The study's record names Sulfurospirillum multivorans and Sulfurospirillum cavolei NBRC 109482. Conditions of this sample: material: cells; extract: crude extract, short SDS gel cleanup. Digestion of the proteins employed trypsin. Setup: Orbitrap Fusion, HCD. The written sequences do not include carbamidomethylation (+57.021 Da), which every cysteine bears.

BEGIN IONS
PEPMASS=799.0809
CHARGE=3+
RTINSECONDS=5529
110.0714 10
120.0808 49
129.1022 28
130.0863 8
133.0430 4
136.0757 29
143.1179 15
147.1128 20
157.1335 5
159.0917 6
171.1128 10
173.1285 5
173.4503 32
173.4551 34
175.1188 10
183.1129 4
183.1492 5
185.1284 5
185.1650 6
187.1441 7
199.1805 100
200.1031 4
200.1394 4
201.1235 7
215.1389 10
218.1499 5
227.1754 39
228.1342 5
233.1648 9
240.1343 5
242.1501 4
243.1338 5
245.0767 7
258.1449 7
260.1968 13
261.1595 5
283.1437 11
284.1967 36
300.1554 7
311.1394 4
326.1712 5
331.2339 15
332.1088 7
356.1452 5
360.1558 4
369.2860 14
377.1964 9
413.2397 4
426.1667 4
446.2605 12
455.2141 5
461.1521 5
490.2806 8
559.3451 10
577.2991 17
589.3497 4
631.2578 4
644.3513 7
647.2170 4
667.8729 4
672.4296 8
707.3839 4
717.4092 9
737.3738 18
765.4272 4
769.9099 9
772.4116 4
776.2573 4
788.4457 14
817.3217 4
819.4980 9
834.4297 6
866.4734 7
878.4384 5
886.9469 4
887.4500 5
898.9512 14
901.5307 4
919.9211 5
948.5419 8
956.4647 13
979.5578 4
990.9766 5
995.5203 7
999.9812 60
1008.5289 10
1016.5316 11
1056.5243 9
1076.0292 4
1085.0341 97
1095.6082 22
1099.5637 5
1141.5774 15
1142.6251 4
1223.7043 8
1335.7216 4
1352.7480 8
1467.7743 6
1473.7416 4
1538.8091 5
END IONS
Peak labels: {"147.11": "y1+ +K", "260.20": "y2+ +L", "331.23": "y3+ +A", "446.26": "y4+ +D", "559.35": "y5+ +L", "672.43": "y6+ +L", "819.50": "y7+ +F", "948.54": "y8+ +E", "1095.61": "y9+ +F", "1223.70": "y10+ +K", "1352.75": "y11+ +E", "1467.77": "y12+ +D", "1538.81": "y13+ +A", "769.91": "y13++", "834.43": "y14++ +E", "898.95": "y15++ +E", "956.46": "y16++ +D", "999.98": "y17++ +S", "1056.52": "y18++ +I", "1085.03": "y19++ +G", "1141.58": "y20++ +L", "227.18": "b2+ +LL", "284.20": "b3+ +G", "129.10": "y1-H2O+", "130.09": "y1-NH3+", "1335.72": "y11-NH3+", "667.87": "y11-H2O++", "990.98": "y17-H2O++", "1076.03": "y19-H2O++", "199.18": "a2+", "143.12": "LG-CO internal", "157.13": "AL-CO internal", "171.11": "LG internal", "173.13": "IS-CO internal", "183.11": "IS-H2O internal", "185.13": "AL internal", "201.12": "IS internal", "233.16": "FL-CO internal", "240.13": "EK-H2O internal", "245.08": "DE internal", "258.14": "EK internal", "261.16": "FL internal", "300.16": "LDA internal", "332.11": "SDE internal", "413.24": "LLDA internal", "461.15": "SDEE internal", "120.08": "Imm-F"}
Likeliest peptide: LLGISDEEADEKFEFLLDALK
Match confidence: 99%
Next best: none found
Formula: C109H171N23O37
Calculated mass: 2394.2206 Da
Error: +0.1 ppm
Matched intensity: 64%
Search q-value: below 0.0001
Order not fixed by the main ion series: none